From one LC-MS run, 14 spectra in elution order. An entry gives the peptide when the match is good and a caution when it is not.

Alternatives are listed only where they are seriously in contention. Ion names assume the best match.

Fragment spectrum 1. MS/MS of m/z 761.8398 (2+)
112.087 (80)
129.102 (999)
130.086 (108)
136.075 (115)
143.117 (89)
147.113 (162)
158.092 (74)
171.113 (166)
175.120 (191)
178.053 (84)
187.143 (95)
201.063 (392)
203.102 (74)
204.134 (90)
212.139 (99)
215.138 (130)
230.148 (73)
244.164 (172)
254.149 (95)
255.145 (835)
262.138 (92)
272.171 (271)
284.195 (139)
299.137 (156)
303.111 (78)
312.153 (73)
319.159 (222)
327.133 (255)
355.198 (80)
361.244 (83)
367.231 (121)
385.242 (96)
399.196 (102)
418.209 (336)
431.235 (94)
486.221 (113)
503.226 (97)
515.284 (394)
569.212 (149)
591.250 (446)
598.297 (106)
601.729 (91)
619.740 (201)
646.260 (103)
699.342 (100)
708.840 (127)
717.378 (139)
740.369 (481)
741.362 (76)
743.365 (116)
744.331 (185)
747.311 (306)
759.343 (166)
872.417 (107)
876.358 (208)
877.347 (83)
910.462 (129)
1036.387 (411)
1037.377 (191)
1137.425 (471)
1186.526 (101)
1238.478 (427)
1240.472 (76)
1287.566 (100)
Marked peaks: 147.113 (y1 +K), 262.138 (y2 +D), 399.196 (y3 +H), 646.260 (y5 +C(+57.02)S), 747.311 (y6 +T), 876.358 (y7 +E), 1036.387 (y8 +C(+57.02)), 1137.425 (y9 +T), 569.212 (y9²⁺), 1238.478 (y10 +T), 619.740 (y10²⁺), 171.113 (b2 +LG), 284.195 (b3 +I), 385.242 (b4 +T), 129.102 (y1-H2O), 130.086 (y1-NH3), 367.231 (b4-H2O), 143.117 (a2)
Interpretation: LGITTC(+57.02)ETC(+57.02)SHDK picked at isotope +1 [confident, 99%]
Organism: Tenebrio molitor

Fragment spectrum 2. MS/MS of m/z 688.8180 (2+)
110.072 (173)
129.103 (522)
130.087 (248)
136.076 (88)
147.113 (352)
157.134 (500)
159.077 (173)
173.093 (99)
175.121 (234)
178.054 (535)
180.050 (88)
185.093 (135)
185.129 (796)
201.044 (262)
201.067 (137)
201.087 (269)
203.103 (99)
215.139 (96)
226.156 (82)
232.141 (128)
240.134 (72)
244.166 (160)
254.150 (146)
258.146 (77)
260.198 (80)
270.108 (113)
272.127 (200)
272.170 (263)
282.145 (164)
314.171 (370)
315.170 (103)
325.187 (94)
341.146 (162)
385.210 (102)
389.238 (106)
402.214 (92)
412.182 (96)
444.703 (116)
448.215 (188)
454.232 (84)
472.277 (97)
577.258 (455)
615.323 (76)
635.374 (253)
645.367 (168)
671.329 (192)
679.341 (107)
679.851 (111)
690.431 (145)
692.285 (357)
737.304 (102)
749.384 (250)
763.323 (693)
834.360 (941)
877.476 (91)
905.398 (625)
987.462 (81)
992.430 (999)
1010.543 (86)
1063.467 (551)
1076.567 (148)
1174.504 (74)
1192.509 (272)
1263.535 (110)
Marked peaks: 175.121 (y1 +R), 448.215 (y3 +SE(+57.02)), 577.258 (y4 +E), 692.285 (y5 +D), 763.323 (y6 +A), 834.360 (y7 +A), 905.398 (y8 +A), 992.430 (y9 +S), 1063.467 (y10 +A), 1192.509 (y11 +E), 1263.535 (y12 +A), 185.129 (b2 +LA), 314.171 (b3 +E), 385.210 (b4 +A), 1174.504 (y11-H2O), 454.232 (b5-H2O), 157.134 (a2), 159.077 (int AS), 173.093 (int AE-CO), 201.087 (int AE)
Interpretation: LAEASAAADESE(+57.02)R [leaning, 65%]

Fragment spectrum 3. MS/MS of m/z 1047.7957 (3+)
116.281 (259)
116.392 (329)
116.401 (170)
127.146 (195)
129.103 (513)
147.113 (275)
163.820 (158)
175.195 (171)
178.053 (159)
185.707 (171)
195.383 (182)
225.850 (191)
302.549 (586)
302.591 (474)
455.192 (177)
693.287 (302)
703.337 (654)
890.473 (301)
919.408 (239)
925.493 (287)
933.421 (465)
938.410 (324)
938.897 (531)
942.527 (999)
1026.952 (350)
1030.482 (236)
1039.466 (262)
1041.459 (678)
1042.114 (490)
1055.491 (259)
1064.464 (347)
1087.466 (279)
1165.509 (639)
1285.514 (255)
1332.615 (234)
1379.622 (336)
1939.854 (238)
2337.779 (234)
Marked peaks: 147.113 (y1 +K), 703.337 (y6), 933.421 (y8 +TE), 1064.464 (y9 +M), 1165.509 (y10 +T), 1379.622 (y12 +DV), 919.408 (y16²⁺), 1026.952 (y18²⁺ +SQ), 1087.466 (b11), 938.410 (b18²⁺), 129.103 (y1-H2O), 1285.514 (b13-NH3), 1041.459 (prec-NH3³⁺)
Interpretation: KGAQNAADESDSQNESKDVTMTENENQAK picked at isotope +2 [fairly confident, 85%]
Organism: Tenebrio molitor

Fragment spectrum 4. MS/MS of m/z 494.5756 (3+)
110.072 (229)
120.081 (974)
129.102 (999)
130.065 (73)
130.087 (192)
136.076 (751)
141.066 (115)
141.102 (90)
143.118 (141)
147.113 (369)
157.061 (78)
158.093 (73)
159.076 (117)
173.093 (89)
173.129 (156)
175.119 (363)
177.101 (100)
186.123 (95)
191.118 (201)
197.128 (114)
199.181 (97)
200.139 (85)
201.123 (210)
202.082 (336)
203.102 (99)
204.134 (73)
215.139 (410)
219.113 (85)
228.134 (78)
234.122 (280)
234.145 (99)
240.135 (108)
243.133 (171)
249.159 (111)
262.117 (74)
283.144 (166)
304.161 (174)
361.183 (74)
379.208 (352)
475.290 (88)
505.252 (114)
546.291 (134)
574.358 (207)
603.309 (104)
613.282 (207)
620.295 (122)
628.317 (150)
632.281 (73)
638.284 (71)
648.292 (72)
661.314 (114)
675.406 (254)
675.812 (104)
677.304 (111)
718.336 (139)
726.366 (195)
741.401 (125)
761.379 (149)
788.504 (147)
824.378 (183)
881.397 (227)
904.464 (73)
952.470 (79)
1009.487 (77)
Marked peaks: 175.119 (y1 +R), 304.161 (y2 +E), 546.291 (y4 +LE), 718.336 (y5 +D(+57.02)), 881.397 (y6 +Y), 1009.487 (y7 +K), 505.252 (y7²⁺), 620.295 (y9²⁺ +TE), 243.133 (b2 +LE), 158.093 (y1-NH3), 675.812 (y10-H2O²⁺), 215.139 (a2), 136.076 (Y immonium)
Interpretation: LETEKYD(+57.02)LEER [doubtful, 30%]; or LETEKYDLE(+57.02)ER [doubtful, 20%]; or LETEKYDLEE(+57.02)R [doubtful, 15%]
These differ only in where the modification sits.

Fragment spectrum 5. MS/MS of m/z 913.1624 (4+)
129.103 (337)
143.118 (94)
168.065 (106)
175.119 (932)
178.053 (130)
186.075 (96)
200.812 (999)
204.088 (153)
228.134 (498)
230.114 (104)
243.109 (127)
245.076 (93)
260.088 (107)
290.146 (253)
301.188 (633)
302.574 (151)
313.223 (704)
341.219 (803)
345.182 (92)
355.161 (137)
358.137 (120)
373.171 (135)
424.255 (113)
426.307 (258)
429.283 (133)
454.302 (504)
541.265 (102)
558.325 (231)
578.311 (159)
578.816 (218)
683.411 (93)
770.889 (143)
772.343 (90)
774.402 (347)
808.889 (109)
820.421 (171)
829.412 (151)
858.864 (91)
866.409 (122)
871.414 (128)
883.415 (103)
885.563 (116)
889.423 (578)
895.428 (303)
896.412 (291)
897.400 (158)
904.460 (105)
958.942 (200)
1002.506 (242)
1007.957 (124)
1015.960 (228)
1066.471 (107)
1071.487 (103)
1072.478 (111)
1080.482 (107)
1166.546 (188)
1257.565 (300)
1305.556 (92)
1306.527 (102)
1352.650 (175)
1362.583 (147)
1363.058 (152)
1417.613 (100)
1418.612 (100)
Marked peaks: 301.188 (y3 +PGK), 429.283 (y4 +K), 558.325 (y5 +E), 774.402 (y7 +TD), 889.423 (y8 +D), 1002.506 (y9 +I), 808.889 (y14²⁺), 866.409 (y15²⁺ +D), 958.942 (y17²⁺ +GQ), 1015.960 (y18²⁺ +N), 1080.482 (y19²⁺ +E), 1362.583 (y24²⁺), 228.134 (b3 +LGG), 341.219 (b4 +L), 454.302 (b5 +I), 683.411 (b7 +TQ), 129.103 (y1-H2O), 871.414 (y8-H2O), 1071.487 (y19-H2O²⁺), 1417.613 (y25-H2O²⁺), 143.118 (a2), 313.223 (a4), 426.307 (a5), 355.161 (int DEK-H2O), 358.137 (int NQD), 373.171 (int DEK)
Interpretation: LGGLITQNQDSSC(+57.02)DENGQDEKNNEIDTDEKPGK picked at isotope +1 [fairly confident, 95%]
Organism: Tenebrio molitor

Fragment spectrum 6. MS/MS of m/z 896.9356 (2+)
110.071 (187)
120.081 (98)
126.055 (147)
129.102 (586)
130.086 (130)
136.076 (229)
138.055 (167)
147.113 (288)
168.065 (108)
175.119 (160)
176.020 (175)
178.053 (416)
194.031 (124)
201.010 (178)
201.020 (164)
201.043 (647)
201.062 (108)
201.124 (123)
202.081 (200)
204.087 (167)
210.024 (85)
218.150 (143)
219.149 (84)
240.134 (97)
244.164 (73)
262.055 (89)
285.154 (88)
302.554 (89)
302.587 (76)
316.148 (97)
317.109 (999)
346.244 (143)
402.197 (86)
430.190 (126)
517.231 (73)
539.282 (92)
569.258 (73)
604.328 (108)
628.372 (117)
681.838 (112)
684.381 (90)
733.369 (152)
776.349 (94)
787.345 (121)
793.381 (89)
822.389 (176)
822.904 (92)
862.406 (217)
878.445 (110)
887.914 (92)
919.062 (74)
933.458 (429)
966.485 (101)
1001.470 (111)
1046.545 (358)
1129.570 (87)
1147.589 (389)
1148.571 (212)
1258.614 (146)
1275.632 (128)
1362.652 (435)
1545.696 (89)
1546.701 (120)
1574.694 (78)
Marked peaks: 147.113 (y1 +K), 218.150 (y2 +A), 346.244 (y3 +K), 604.328 (y5 +EE), 733.369 (y6 +E), 862.406 (y7 +E), 933.458 (y8 +A), 1046.545 (y9 +L), 1147.589 (y10 +T), 1275.632 (y11 +Q), 1362.652 (y12 +S), 681.838 (y12²⁺), 202.081 (b2 +SN), 317.109 (b3 +D), 430.190 (b4 +L), 517.231 (b5 +S), 1574.694 (b14), 129.102 (y1-H2O), 130.086 (y1-NH3), 201.124 (y2-NH3), 1129.570 (y10-H2O), 1258.614 (y11-NH3), 402.197 (a4), 887.914 (prec-NH3²⁺), 316.148 (int DLS)
Interpretation: SNDLSQTLAEEEEKAK picked at isotope +1 [confident, 99%]
Organism: Tenebrio molitor

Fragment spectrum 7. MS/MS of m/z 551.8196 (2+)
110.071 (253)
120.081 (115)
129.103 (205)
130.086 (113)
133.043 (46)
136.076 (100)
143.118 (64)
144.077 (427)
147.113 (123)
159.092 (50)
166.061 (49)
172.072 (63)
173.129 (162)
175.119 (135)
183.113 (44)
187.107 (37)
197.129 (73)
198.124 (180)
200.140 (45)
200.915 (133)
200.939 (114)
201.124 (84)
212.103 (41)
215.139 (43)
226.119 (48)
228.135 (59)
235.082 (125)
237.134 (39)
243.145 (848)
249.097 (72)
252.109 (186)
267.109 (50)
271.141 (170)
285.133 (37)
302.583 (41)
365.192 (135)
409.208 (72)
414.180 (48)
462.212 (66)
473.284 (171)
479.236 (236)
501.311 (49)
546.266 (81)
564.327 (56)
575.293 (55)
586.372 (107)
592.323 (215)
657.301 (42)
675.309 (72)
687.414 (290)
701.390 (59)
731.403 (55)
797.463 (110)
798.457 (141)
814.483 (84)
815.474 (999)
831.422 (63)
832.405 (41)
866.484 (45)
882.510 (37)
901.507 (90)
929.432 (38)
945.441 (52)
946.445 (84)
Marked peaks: 175.119 (y1 +R), 473.284 (y4 +NAI), 701.390 (y6 +VE), 814.483 (y7 +L), 901.507 (y8 +S), 201.124 (b2 +SI), 797.463 (y7-NH3), 183.113 (b2-H2O), 173.129 (a2)
Interpretation: SISLVENAIR picked at isotope +1 [leaning, 70%]

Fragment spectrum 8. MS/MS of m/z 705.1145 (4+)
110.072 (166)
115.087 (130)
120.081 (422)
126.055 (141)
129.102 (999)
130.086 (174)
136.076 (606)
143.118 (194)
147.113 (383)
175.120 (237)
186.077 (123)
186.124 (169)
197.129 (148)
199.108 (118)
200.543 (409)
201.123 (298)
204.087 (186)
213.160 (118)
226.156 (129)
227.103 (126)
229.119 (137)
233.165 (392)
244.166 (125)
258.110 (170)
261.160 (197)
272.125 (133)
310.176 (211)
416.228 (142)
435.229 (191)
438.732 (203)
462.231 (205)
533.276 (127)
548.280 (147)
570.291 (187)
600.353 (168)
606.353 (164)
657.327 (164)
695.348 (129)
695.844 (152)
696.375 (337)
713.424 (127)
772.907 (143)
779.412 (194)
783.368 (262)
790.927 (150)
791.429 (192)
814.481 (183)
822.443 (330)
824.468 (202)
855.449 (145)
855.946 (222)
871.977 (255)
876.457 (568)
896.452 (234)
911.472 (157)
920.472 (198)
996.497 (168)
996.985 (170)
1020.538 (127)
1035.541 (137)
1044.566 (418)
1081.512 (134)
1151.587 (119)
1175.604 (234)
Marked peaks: 175.120 (y1 +R), 462.231 (y4 +TGE), 779.412 (y7 +GFI), 876.457 (y8 +P), 438.732 (y8²⁺), 1175.604 (y11 +PTT), 570.291 (y15³⁺), 996.497 (y18²⁺ +PEG), 896.452 (y24³⁺), 226.156 (b2 +KP), 696.375 (b6), 824.468 (b7 +K), 911.472 (b16-NH3²⁺), 120.081 (F immonium)
Interpretation: KPQDNLKPEGEFEKPTTPGFITGER picked at isotope +2 [fairly confident, 90%]
Organism: Tenebrio molitor

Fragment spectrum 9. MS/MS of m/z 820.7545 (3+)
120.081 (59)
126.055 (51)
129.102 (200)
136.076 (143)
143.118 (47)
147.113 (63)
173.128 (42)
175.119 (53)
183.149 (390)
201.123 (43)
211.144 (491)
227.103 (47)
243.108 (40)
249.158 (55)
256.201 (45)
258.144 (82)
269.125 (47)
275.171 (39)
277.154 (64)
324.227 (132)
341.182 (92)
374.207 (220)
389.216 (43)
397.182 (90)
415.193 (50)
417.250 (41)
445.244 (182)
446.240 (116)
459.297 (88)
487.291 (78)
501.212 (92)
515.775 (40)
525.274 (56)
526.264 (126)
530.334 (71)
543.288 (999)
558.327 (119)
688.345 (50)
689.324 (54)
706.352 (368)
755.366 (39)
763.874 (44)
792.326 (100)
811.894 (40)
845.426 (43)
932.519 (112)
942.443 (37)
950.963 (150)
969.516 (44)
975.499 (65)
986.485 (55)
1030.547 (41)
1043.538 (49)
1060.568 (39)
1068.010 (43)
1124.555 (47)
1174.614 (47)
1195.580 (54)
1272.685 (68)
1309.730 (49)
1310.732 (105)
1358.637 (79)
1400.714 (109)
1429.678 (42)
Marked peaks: 147.113 (y1 +K), 275.171 (y2 +Q), 389.216 (y3 +N), 446.240 (y4 +G), 543.288 (y5 +P), 706.352 (y6 +Y), 932.519 (y8 +LL), 1060.568 (y9 +Q), 1174.614 (y10 +N), 1400.714 (y12 +PE), 950.963 (y16²⁺), 986.485 (y17²⁺ +A), 1068.010 (y18²⁺ +Y), 1124.555 (y19²⁺ +L), 211.144 (b2 +LP), 324.227 (b3 +L), 487.291 (b4 +Y), 558.327 (b5 +A), 763.874 (b13²⁺), 129.102 (y1-H2O), 258.144 (y2-NH3), 526.264 (y5-NH3), 689.324 (y6-NH3), 942.443 (y16-NH3²⁺), 811.894 (b14-NH3²⁺), 183.149 (a2), 459.297 (a4), 530.334 (a5), 227.103 (int PE), 243.108 (int NQ), 249.158 (int LY-CO), 269.125 (int PGN), 277.154 (int LY), 341.182 (int PDK), 374.207 (int PLY), 397.182 (int PGNQ), 445.244 (int PLYA), 501.212 (int PDKC(+57.02)), 136.076 (Y immonium)
Interpretation: LPLYAPDKC(+57.02)PENQLLYPGNQK picked at isotope +2 [confident, 99%]
Organism: Tenebrio molitor

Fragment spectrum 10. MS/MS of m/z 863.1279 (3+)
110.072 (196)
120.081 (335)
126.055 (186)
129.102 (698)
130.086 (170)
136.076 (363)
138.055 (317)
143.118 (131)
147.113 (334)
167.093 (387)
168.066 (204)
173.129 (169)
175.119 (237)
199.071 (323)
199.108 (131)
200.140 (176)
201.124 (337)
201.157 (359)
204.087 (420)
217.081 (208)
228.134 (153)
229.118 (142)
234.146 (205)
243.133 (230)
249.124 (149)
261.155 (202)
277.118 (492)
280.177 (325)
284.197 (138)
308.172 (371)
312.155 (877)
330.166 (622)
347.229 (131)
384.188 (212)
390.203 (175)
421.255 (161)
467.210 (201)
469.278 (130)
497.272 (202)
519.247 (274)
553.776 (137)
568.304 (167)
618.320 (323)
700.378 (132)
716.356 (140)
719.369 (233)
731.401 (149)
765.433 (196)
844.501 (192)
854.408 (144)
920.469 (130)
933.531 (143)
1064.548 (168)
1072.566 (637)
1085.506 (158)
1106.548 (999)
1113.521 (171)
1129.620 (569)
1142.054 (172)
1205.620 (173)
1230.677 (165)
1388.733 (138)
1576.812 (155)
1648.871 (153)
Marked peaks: 147.113 (y1 +K), 261.155 (y2 +N), 618.320 (y5 +NKD), 719.369 (y6 +T), 1129.620 (y10), 1230.677 (y11 +T), 1388.733 (y13 +SA), 1576.812 (y15 +ST), 1072.566 (y21²⁺), 217.081 (b2 +ES), 330.166 (b3 +L), 129.102 (y1-H2O), 130.086 (y1-NH3), 199.071 (b2-H2O), 312.155 (b3-H2O), 384.188 (int PTAN), 497.272 (int PTANI)
Interpretation: ESLLPTANIASTSATPLTVTNKDNK picked at isotope +1 [fairly confident, 90%]
Organism: Tenebrio molitor

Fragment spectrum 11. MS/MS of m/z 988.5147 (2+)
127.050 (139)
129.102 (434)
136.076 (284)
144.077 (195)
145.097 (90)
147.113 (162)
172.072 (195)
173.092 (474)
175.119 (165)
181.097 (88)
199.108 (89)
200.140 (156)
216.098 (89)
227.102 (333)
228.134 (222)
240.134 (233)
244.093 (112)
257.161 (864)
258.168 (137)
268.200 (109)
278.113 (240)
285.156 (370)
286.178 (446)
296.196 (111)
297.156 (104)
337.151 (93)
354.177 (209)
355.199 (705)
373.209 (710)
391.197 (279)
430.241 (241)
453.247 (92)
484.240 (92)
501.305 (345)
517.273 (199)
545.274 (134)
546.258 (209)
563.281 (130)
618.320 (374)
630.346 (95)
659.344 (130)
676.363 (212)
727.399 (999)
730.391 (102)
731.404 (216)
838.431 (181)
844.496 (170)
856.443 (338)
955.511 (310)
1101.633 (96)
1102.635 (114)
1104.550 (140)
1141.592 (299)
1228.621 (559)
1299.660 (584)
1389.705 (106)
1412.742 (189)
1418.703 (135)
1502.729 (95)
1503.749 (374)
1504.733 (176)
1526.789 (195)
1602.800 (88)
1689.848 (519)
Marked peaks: 147.113 (y1 +K), 373.209 (y3 +PE), 501.305 (y4 +K), 630.346 (y5 +E), 727.399 (y6 +P), 856.443 (y7 +E), 955.511 (y8 +V), 1141.592 (y9 +W), 1228.621 (y10 +S), 1299.660 (y11 +A), 1412.742 (y12 +L), 1526.789 (y13 +N), 1689.848 (y14 +Y), 173.092 (b2 +TA), 286.178 (b3 +I), 563.281 (b5 +YN), 676.363 (b6 +L), 129.102 (y1-H2O), 355.199 (y3-H2O), 838.431 (y7-H2O), 545.274 (b5-H2O), 546.258 (b5-NH3), 659.344 (b6-NH3), 145.097 (a2), 199.108 (int EP-CO), 200.140 (int NL-CO), 227.102 (int EP), 228.134 (int NL), 278.113 (int YN), 391.197 (int IYN), 484.240 (int EPEK), 136.076 (Y immonium)
Interpretation: TAIYNLASWVEPEKPEK picked at isotope +1 [confident, 99%]
Organism: Tenebrio molitor

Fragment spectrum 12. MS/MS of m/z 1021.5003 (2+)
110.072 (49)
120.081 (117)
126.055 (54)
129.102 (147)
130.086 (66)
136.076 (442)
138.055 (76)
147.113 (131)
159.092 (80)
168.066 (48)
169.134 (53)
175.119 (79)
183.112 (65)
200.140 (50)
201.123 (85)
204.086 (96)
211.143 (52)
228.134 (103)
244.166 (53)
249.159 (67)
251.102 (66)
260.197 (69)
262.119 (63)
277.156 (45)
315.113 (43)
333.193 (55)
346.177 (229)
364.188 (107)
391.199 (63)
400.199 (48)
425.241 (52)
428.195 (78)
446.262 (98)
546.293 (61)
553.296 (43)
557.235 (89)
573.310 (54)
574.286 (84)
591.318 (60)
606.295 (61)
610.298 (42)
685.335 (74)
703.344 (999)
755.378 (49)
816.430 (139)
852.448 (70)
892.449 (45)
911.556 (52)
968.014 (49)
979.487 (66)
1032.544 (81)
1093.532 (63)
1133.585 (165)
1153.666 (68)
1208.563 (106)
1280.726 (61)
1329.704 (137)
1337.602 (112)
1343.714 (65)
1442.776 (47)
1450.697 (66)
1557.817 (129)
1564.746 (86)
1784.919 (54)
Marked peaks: 147.113 (y1 +K), 446.262 (y4 +GLE), 606.295 (y5 +C(+57.02)), 703.344 (y6 +P), 816.430 (y7 +L), 979.487 (y8 +Y), 1093.532 (y9 +N), 1208.563 (y10 +D), 1337.602 (y11 +E), 1450.697 (y12 +L), 1564.746 (y13 +N), 201.123 (b2 +IS), 364.188 (b3 +Y), 591.318 (b5 +LN), 129.102 (y1-H2O), 130.086 (y1-NH3), 685.335 (y6-H2O), 183.112 (b2-H2O), 346.177 (b3-H2O), 573.310 (b5-H2O), 574.286 (b5-NH3), 200.140 (int LN-CO), 211.143 (int LP), 228.134 (int LN), 249.159 (int YL-CO), 251.102 (int SY), 277.156 (int YL), 315.113 (int PC(+57.02)G), 391.199 (int YLN), 428.195 (int LPC(+57.02)G), 557.235 (int PC(+57.02)GLE), 136.076 (Y immonium)
Interpretation: ISYLNLEDNYLPC(+57.02)GLEK picked at isotope +1 [confident, 98%]
Organism: Tenebrio molitor

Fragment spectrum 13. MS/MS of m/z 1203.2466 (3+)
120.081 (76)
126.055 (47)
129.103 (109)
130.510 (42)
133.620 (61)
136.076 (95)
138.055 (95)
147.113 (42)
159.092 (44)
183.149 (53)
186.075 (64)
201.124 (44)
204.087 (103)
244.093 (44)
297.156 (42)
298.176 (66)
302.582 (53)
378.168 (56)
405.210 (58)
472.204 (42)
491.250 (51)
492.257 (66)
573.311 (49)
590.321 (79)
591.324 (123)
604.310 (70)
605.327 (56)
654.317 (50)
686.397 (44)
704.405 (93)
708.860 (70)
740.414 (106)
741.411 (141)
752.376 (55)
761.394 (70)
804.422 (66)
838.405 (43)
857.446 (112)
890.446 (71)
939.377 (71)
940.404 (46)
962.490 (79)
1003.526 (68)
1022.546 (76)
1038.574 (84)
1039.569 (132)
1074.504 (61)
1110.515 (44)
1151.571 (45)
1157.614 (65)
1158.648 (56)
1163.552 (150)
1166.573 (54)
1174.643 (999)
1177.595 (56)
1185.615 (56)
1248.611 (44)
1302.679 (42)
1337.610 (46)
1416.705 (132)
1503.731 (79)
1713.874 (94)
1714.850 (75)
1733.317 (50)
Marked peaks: 147.113 (y1 +K), 405.210 (y5), 604.310 (y8 +GAA), 804.422 (y10 +SL), 962.490 (y12 +GT), 1177.595 (y14 +NT), 1248.611 (y15 +A), 1416.705 (y17 +PA), 708.860 (y17²⁺), 1503.731 (y18 +S), 752.376 (y18²⁺), 1713.874 (y20 +PI), 857.446 (y20²⁺), 472.204 (b4), 129.103 (y1-H2O), 201.124 (a2), 298.176 (int SIP), 120.081 (F immonium), 136.076 (Y immonium)
Interpretation: DLNEPSVSIPGDSNSYFAPISPAANTGTSLGAAGGGSK picked at isotope +1 [fairly confident, 90%]
Organism: Tenebrio molitor

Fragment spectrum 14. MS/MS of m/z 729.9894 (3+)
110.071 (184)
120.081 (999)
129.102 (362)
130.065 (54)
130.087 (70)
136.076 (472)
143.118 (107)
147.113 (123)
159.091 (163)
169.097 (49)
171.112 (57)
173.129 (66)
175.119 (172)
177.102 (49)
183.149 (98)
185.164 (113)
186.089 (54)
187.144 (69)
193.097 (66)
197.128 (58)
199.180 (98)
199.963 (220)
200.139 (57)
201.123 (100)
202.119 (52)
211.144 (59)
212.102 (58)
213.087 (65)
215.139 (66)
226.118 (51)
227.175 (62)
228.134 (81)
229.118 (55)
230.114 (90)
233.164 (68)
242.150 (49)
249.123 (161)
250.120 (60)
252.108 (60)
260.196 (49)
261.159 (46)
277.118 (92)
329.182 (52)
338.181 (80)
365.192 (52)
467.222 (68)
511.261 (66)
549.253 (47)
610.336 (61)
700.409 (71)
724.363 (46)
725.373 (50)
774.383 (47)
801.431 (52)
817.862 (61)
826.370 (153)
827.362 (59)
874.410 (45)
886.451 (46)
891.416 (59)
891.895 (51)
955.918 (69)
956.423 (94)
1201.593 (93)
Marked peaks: 175.119 (y1 +R), 338.181 (y2 +Y), 467.222 (y3 +E), 826.370 (y6 +PFD), 549.253 (y8²⁺ +RD), 817.862 (y13²⁺), 955.918 (y15²⁺ +EF), 277.118 (b2 +FE), 249.123 (a2), 120.081 (F immonium), 136.076 (Y immonium), 956.423 (y15²⁺ iso1)
Interpretation: FEEFGFAFDRDPFDEYR picked at isotope +1 [fairly confident, 95%]
Organism: Tenebrio molitor

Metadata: The sample derives from Tenebrio molitor. Sample details: material: ovary; time: 1 days post-eclosion. Digestion protease: trypsin. Which instrument and fragmentation? Q Exactive HF and HCD.